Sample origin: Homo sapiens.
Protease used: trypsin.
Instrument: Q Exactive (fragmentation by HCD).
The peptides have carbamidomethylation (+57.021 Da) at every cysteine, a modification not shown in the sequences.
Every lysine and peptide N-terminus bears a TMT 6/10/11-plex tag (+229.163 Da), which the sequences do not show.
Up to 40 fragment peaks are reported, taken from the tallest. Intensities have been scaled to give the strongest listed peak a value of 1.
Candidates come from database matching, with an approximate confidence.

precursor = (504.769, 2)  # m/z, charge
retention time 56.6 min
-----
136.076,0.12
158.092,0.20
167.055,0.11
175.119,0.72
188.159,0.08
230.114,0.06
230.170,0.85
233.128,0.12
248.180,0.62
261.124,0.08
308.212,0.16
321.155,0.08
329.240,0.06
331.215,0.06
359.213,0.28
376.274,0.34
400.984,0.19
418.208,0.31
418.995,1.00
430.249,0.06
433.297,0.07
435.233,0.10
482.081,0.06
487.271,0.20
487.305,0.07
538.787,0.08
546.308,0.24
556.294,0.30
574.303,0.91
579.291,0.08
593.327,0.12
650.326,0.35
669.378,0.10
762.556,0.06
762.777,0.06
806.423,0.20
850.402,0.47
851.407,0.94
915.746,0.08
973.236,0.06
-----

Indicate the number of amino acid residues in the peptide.
It has 7 residues.

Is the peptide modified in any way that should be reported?
None.

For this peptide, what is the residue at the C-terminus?
R = arginine.

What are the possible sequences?
EAGSPYR (prob. 0.95)

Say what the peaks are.
136.076 Imm-Y; 158.092 y(1)-17; 175.119 y(1); 230.170 whole tag; 321.155 y(2)-17; 331.215 a(1); 359.213 b(1); 418.208 y(3)-17; 430.249 b(2); 435.233 y(3); 487.271 b(3); 546.308 a(4); 556.294 b(4)-18; 574.303 b(4); 579.291 y(5); 650.326 y(6)